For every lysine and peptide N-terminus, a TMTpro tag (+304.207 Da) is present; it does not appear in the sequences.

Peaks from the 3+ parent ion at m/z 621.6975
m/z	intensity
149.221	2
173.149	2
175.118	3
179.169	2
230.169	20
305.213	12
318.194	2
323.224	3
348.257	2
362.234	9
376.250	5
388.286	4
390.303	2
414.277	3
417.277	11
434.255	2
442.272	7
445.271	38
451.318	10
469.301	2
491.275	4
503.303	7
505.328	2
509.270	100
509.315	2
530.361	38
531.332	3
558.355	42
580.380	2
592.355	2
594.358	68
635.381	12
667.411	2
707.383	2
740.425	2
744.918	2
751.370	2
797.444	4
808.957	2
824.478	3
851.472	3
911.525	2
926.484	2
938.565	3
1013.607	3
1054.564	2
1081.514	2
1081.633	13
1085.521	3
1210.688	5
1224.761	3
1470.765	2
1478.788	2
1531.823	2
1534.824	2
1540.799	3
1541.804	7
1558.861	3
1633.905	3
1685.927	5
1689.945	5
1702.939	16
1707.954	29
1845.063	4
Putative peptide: AKEEGSW(ox)K
Estimated confidence: 0.40
Runners-up: something unlisted, probability 0.60
Neutral mass: 1862.071 Da
Matched peaks: 305.213 -> cleaved tag | 635.381 -> y_2-H2O+ | 451.318 -> y_1+ | 1210.688 -> b_6+ | 376.250 -> b_1+ | 797.444 -> y_4+ | 740.425 -> y_3+ | 348.257 -> a_1+ | 469.301 -> b_3++ | 926.484 -> y_5+

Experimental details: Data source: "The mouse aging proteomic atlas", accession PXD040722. The sample derives from Mus musculus. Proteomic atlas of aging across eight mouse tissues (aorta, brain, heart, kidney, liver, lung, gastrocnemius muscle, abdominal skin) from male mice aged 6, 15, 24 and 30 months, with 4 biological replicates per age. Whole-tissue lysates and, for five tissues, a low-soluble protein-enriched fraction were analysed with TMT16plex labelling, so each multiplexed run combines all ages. The sample: strain: C57BL/6J; genotype: wild type; mixed in run: ages 6, 15, 24 and 30 months. The digesting enzyme was trypsin. Analysis was carried out on Orbitrap Fusion Lumos.